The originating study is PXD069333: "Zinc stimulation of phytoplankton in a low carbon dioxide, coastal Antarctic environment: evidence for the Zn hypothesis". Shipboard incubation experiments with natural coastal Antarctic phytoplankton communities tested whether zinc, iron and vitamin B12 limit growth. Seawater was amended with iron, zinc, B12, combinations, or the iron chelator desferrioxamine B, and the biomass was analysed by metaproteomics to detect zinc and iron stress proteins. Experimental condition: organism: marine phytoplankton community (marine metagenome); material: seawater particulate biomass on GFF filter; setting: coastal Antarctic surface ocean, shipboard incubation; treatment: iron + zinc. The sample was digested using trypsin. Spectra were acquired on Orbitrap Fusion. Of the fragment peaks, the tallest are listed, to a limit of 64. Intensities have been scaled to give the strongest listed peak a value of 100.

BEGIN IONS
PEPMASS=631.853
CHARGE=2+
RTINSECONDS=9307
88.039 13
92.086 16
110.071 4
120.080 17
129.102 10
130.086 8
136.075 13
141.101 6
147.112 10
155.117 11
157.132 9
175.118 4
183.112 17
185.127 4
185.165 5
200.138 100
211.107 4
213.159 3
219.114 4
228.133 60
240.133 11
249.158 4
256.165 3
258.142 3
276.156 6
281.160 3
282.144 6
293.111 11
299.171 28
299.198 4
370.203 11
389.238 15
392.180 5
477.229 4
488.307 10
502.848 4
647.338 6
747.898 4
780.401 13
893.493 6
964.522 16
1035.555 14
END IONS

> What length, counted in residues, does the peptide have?
Length: 11 residues.

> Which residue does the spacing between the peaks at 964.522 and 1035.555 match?
The separation is 71.033, consistent with alanine (A) at residue mass 71.037.

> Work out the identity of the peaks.
147.112 -> y1 +K, 276.156 -> y2 +E, 389.238 -> y3 +I, 488.307 -> y4 +V, 780.401 -> y6 +YE, 893.493 -> y7 +I, 964.522 -> y8 +A, 1035.555 -> y9 +A, 228.133 -> b2 +NL, 299.171 -> b3 +A, 370.203 -> b4 +A, 129.102 -> y1-18, 130.086 -> y1-17, 258.142 -> y2-18, 211.107 -> b2-17, 281.160 -> b3-18, 282.144 -> b3-17, 200.138 -> a2, 157.132 -> internal-LA-28, 185.127 -> internal-LA, 185.165 -> internal-VI-28, 213.159 -> internal-VI, 256.165 -> internal-LAA, 293.111 -> internal-YE, 392.180 -> internal-YEV, 477.229 -> internal-AIYE, 136.075 -> immonium Y

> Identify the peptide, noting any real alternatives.
NLAAIYEVIEK (0.99)

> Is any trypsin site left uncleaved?
Zero.

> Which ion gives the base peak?
Peak at m/z 200.138, assigned a2: the first 2 residues (NL), charge 1+, minus CO.

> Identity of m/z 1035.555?
The peak at m/z 1035.555 is y9: the last 9 residues (AAIYEVIEK), charge 1+.

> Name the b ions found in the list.
b2, b3 and b4.